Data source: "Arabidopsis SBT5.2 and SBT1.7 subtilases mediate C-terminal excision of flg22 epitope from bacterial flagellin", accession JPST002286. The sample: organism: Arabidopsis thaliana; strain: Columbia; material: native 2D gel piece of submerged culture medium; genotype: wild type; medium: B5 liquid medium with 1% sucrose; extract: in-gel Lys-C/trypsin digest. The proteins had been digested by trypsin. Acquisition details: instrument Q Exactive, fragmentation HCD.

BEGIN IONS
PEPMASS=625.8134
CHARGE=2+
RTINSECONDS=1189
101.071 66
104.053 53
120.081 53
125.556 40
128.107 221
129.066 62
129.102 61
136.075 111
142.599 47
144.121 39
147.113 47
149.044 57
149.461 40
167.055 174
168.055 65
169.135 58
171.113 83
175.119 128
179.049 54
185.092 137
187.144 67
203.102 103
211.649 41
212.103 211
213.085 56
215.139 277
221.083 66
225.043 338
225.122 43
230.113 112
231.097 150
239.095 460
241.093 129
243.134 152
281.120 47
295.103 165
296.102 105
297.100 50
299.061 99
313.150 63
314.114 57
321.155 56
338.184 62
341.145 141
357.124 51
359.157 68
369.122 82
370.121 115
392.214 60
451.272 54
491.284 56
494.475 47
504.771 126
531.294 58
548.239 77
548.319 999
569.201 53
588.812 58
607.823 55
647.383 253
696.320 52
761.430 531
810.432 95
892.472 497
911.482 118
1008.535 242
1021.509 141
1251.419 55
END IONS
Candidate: GATEMNVPIYR 99%
PTMs: none | Formula: C54H87N15O17S | Precursor mass error: -0.2 ppm | Matched intensity: 46% | Bond coverage: 9 of 10 | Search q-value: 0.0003 | Measured neutral mass: 1249.612 Da | Order taken from the database: G1-A2
Fragment ions: 101.071 = a2, 104.053 = imm. M, 129.066 = b2, 136.075 = imm. Y, 175.119 = y1, 203.102 = internal TE-CO, 212.103 = b3-H2O, 213.085 = internal TE-H2O, 230.113 = b3, 231.097 = internal TE, 321.155 = y2-NH3, 338.184 = y2, 341.145 = b4-H2O, 359.157 = b4, 451.272 = y3, 531.294 = y4-NH3, 548.319 = y4, 647.383 = y5, 761.430 = y6, 892.472 = y7, 1021.509 = y8